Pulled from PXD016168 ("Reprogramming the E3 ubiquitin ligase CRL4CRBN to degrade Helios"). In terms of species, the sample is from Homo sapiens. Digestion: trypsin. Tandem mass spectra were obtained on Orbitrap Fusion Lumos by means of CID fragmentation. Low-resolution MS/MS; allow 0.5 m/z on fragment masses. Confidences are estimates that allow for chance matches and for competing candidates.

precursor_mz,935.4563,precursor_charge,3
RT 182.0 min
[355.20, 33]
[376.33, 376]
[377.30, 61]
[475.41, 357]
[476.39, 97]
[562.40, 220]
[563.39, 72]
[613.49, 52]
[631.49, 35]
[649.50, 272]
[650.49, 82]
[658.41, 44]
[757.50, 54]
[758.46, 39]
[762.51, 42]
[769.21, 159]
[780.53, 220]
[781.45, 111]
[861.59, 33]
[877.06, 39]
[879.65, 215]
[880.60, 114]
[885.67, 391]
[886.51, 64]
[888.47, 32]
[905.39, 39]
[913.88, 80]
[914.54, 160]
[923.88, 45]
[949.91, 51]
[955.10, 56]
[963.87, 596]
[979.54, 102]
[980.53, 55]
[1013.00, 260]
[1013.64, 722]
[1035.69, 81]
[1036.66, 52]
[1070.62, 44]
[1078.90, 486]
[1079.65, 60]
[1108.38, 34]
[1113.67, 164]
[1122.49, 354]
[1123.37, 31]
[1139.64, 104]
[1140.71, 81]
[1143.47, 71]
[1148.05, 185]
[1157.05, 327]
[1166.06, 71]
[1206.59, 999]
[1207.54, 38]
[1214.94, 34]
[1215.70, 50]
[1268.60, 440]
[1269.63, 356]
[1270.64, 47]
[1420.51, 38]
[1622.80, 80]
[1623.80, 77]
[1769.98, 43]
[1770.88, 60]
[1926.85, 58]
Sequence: (+229.16)-NEYDDLC(+57.02)EPEQFGVVMSSVK(+229.16) (confident, 99%)
Chemical formula: C116[13C]8H192N26[15N]2O41S2 | Calculated mass: 2803.3450 Da | Precursor error: +0.7 ppm | Share of listed intensity explained: 62% | Bonds covered: 11 of 19 | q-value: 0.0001 | Protein: Protein diaphanous homolog 2 (DIAPH2, O60879)
Peak annotations:
376.33  y1
475.41  y2
562.40  y3
649.50  y4
780.53  y5
879.65  y6
1035.69  y8
769.21  y12²⁺
979.54  b6
1139.64  b7
1268.60  b8
1622.80  b11
1769.98  b12
885.67  b12²⁺
963.87  b14²⁺
1013.00  b15²⁺
1078.90  b16²⁺
631.49  y4-H2O
762.51  y5-H2O
861.59  y6-H2O
913.88  b13²⁺ or y14²⁺
1122.49  b17²⁺ or b7-NH3
377.30  y1+i
476.39  y2+i
563.39  y3+i
650.49  y4+i
781.45  y5+i
880.60  y6+i
980.53  b6+i
1036.66  y8+i
1140.71  b7+i
1269.63  b8+i
1623.80  b11+i